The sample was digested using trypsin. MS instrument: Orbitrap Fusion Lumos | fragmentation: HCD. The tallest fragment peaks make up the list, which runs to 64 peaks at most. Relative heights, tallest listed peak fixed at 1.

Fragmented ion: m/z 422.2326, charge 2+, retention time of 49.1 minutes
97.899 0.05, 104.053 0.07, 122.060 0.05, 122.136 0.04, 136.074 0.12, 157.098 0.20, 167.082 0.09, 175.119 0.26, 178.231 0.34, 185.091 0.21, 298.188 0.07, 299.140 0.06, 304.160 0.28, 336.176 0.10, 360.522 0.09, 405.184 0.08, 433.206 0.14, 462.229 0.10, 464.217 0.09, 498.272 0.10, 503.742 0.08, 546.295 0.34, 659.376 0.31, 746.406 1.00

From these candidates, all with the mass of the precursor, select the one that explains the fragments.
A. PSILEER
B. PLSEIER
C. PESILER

A: PSILEER.

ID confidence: 99%
Explained peaks: a2 157.098 | b2-H2O 167.082 | y1 175.119 | b2 185.091 | y2 304.160 | y3 433.206 | y4 546.295 | y5 659.376 | y6 746.406